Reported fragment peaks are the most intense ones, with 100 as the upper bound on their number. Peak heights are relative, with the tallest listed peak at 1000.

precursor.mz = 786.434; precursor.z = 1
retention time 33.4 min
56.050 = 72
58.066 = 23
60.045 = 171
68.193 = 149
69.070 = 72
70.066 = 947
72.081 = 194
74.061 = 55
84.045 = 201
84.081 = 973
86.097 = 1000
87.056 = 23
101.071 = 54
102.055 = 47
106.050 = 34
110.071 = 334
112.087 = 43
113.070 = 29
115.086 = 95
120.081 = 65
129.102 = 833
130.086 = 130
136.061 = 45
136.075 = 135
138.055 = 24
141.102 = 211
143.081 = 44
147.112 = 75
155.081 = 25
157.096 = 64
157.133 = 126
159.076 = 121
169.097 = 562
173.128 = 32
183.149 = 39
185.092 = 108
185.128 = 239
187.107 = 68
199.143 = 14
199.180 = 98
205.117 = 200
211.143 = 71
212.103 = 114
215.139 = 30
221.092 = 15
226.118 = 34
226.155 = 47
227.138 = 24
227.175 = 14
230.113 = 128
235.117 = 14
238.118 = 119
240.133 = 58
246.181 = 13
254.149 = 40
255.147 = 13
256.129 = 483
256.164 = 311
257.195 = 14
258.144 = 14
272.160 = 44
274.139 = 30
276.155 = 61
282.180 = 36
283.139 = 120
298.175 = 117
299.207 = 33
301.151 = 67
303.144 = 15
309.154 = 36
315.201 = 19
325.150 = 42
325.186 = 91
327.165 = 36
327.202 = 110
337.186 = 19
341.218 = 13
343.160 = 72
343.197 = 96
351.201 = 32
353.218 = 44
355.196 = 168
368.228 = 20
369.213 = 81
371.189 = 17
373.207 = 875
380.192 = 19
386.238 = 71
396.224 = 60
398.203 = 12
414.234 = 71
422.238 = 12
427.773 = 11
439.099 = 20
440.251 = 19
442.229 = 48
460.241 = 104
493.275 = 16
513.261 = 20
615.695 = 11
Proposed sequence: ALAASPASV, probability 99%
Mods: none | Calculated mass: 785.4283 Da | Intensity explained: 49% | Stretches of unproven order: A1-L2, S8-V9
What each peak is: imm(S) 60.05, imm(P) 70.07, imm(V) 72.08, imm(L/I) 86.10, a2 157.13, b2 185.13, y2-H2O 187.11, y2 205.12, internal-AAS-H2O 212.10, internal-AAS 230.11, internal-ASP-H2O 238.12, internal-ASP 256.13, b3 256.16, y3-H2O 258.14, y3 276.16, a4 299.21, internal-AASP 327.17, b4 327.20, internal-SPAS 343.16, internal-LAAS 343.20, y4-H2O 355.20, y4 373.21, a5 386.24, b5-H2O 396.22, b5 414.23, y5-H2O 442.23, y5 460.24, b6-H2O 493.28, y6-H2O 513.26

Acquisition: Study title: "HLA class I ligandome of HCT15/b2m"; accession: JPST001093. The specimen is from Homo sapiens. No protease was added before measurement. Acquisition instrument: Q Exactive.